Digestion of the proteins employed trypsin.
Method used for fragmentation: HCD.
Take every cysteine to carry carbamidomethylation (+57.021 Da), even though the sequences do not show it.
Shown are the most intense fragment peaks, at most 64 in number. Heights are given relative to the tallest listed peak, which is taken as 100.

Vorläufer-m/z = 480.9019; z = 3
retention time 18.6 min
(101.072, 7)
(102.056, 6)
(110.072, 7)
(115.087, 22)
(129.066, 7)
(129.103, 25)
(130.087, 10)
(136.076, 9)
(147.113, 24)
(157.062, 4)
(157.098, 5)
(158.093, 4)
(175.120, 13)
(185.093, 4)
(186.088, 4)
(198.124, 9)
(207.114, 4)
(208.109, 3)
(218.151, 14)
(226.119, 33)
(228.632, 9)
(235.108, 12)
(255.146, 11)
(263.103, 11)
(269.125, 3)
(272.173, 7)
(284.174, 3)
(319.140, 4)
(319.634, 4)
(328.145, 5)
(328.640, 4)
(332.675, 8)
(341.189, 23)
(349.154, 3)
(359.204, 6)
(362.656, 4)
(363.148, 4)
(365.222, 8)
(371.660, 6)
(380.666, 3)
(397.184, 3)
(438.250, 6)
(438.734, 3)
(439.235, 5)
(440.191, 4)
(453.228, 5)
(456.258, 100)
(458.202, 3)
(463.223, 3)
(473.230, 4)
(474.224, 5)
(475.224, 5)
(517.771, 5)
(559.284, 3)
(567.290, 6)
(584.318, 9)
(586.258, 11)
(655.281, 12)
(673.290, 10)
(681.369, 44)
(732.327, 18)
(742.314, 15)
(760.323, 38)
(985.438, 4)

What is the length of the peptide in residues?
Its length is 13 residues.

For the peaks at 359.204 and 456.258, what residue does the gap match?
It works out to 97.054, which fits proline (P) (residue mass 97.053).

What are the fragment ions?
456.26 y4, 681.37 y6, 760.32 b7, 226.12 internal-PQ, 341.19 y6++, 732.33 a7, 742.31 b7-H2O, 175.12 y1, 655.28 b6-H2O, 586.26 b5, 255.15 y2-NH3, 673.29 b6, 228.63 y4++, 584.32 y5, 198.12 internal-PQ-CO, 332.68 y6-NH3++, 272.17 y2, 101.07 immonium Q, 567.29 y5-NH3, 102.06 a1, 438.25 y4-H2O, 359.20 y3, 371.66 b7-H2O++, 475.22 prec-NH3+++, 439.24 y4-NH3, 328.15 b6-H2O++, 157.10 internal-SP-CO, 440.19 b4-H2O, 185.09 internal-SP, 985.44 b9, 158.09 y1-NH3, 186.09 internal-GQ, 328.64 b6-NH3++, 458.20 b4, 380.67 b7++, 269.13 b2-NH3

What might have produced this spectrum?
ERDGQSSPQPSPR
Match probability: 99%
Next best: none

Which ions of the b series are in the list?
b4, b5, b6, b7 and b9.

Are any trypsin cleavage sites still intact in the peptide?
Number missed: 1, directly after R2.

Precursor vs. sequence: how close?
Calculation gives m/z 480.8990, hence an error of +5.9 ppm.